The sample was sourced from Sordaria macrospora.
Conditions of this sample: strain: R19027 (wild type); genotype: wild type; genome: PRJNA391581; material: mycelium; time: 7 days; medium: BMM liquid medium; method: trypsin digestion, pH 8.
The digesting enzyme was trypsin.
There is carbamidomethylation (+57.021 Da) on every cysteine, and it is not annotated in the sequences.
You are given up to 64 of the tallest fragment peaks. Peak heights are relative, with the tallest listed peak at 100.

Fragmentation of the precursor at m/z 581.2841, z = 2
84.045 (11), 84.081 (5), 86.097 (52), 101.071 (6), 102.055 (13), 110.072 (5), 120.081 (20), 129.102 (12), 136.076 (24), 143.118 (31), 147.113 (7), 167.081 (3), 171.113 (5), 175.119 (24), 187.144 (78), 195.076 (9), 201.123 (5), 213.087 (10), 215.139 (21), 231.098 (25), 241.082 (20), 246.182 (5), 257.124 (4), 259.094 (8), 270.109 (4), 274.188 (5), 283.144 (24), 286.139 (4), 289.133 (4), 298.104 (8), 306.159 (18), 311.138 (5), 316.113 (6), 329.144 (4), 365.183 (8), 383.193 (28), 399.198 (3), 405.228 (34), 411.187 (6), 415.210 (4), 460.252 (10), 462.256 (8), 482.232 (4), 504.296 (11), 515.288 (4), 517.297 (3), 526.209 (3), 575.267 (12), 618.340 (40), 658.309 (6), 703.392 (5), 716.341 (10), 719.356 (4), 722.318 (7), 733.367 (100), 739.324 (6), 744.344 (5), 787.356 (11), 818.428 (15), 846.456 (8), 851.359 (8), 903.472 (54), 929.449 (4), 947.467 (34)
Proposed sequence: EEGIDNVVMR
Certainty: confident, 99%
Elemental formula: C47H80N14O18S; Precursor mass error: +3.5 ppm; Cleavages seen: 8 of 9; Species: Sordaria macrospora; Neutral mass: 1160.554 Da
Ions assigned:
84.05  immonium E-H2O
86.10  immonium L/I
102.06  a1+
143.12  int(GI-CO)
171.11  int(GI)
175.12  y1+
231.10  a2+
241.08  b2-H2O+
259.09  b2+
286.14  int(GID)
289.13  y2-NH3+
298.10  b3-H2O+
306.16  y2+
316.11  b3+
329.14  int(DNV)
405.23  y3+
411.19  b4-H2O+
504.30  y4+
526.21  b5-H2O+
618.34  y5+
716.34  y6-NH3+
733.37  y6+
739.32  b7-H2O+
846.46  y7+
903.47  y8+